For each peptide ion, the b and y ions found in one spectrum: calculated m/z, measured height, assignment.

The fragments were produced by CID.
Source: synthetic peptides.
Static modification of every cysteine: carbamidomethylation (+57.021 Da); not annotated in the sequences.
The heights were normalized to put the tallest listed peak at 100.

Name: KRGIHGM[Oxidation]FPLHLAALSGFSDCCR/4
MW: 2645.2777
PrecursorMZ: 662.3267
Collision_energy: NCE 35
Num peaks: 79
198.127 1 b5³⁺
217.135 1 b6³⁺
228.158 2 b4²⁺
248.094 1 y3²⁺
266.146 1 b7³⁺
285.203 1 b2
296.688 2 b5²⁺
305.607 1 y4²⁺
315.169 1 b8³⁺
325.198 1 b6²⁺
335.150 2 y2
342.225 2 b3
347.520 2 b9³⁺
349.123 4 y5²⁺
385.215 2 b10³⁺
398.716 3 b7²⁺
430.901 18 b11³⁺
451.168 5 y7²⁺
455.309 2 b4
468.596 27 b12³⁺
472.250 3 b8²⁺
494.684 7 y8²⁺
495.180 15 y3
498.559 4 y13³⁺
520.777 3 b9²⁺
536.254 3 y14³⁺
551.226 6 y9²⁺
553.649 77 b15³⁺
568.605 10 y15³⁺
577.319 100 b10²⁺
582.659 94 b16³⁺
586.745 11 y10²⁺
592.368 7 b5
601.666 40 b17³⁺
610.207 32 y4
617.627 9 y16³⁺
622.263 11 y11²⁺
645.848 37 b11²⁺
649.389 25 b6
650.689 57 b18³⁺
679.700 32 b19³⁺
685.646 13 y18³⁺
697.239 41 y5
702.390 13 b12²⁺
718.042 26 b20³⁺
731.333 7 y19³⁺
737.909 9 b13²⁺
747.335 9 y13²⁺
771.386 11 b21³⁺
773.427 31 b14²⁺
788.034 10 y21³⁺
824.729 14 b22³⁺
829.969 17 b15²⁺
844.308 33 y6
852.403 7 y15²⁺
873.485 14 b16²⁺
901.329 43 y7
901.996 54 b17²⁺
925.937 4 y16²⁺
943.493 4 b8
975.530 10 b18²⁺
988.361 36 y8
999.455 2 y17²⁺
1019.046 2 b19²⁺
1040.546 1 b9
1076.560 2 b20²⁺
1096.495 1 y19²⁺
1101.445 7 y9
1153.630 1 b10
1156.575 1 b21²⁺
1172.482 4 y10
1181.548 1 y21²⁺
1236.590 1 b22²⁺
1243.519 3 y11
1259.599 1 y22²⁺
1290.689 1 b11
1356.604 1 y12
1474.810 1 b13
1493.662 1 y13

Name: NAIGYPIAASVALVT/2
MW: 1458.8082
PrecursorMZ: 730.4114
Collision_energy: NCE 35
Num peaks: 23
219.134 5 y2
299.171 28 b3
332.218 4 y3
356.193 8 b4
403.255 5 y4
502.324 23 y5
519.256 66 b5
589.356 22 y6
616.309 2 b6
660.393 16 y7
800.430 17 b8
844.514 1 y9
871.467 28 b9
941.567 100 y10
958.499 7 b10
1057.568 11 b11
1104.630 4 y11
1128.605 20 b12
1161.651 20 y12
1241.689 44 b13
1274.735 1 y13
1340.757 1 b14
1345.773 1 y14

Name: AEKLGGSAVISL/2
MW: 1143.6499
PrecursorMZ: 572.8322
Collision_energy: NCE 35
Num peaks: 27
201.087 11 b2
219.134 36 y2
322.174 1 b7²⁺
329.182 6 b3
332.218 17 y3
357.693 1 b8²⁺
407.227 8 b9²⁺
431.286 4 y4
442.266 14 b4
463.769 15 b10²⁺
472.792 1 y10²⁺
499.287 9 b5
502.324 4 y5
507.285 37 b11²⁺
537.314 2 y11²⁺
556.309 4 b6
589.356 1 y6
643.341 8 b7
646.377 5 y7
703.398 10 y8
714.378 10 b8
813.446 63 b9
816.483 15 y9
926.531 100 b10
944.578 15 y10
1013.563 6 b11
1073.620 1 y11

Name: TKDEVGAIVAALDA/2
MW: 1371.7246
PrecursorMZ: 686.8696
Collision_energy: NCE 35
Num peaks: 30
205.082 4 y2
230.150 2 b2
318.166 7 y3
345.177 1 b3
351.177 1 b7²⁺
389.203 6 y4
457.253 2 b9²⁺
460.240 12 y5
474.219 3 b4
492.772 3 b10²⁺
528.290 14 b11²⁺
559.309 25 y6
573.288 22 b5
584.832 12 b12²⁺
630.309 9 b6
636.346 2 y13²⁺
642.346 100 b13²⁺
672.393 14 y7
701.346 21 b7
743.430 6 y8
800.451 12 y9
814.430 44 b8
899.520 5 y10
913.499 41 b9
984.536 20 b10
1028.562 1 y11
1055.573 27 b11
1143.589 2 y12
1168.657 15 b12
1283.684 1 b13

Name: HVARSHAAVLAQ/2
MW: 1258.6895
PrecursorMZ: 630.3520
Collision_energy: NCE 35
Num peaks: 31
218.114 3 y2
237.135 3 b2
308.172 1 b3
331.198 3 y3
344.686 1 b6²⁺
355.203 2 y7²⁺
380.204 2 b7²⁺
398.719 1 y8²⁺
415.723 18 b8²⁺
430.266 3 y4
464.273 2 b4
465.257 45 b9²⁺
476.770 1 y9²⁺
501.303 7 y5
512.288 1 y10²⁺
521.799 76 b10²⁺
551.305 2 b5
557.317 100 b11²⁺
561.823 1 y11²⁺
572.340 3 y6
688.364 5 b6
709.399 2 y7
759.401 15 b7
796.431 2 y8
830.438 16 b8
929.506 16 b9
952.532 1 y9
1023.569 7 y10
1042.590 7 b10
1113.628 8 b11
1122.638 1 y11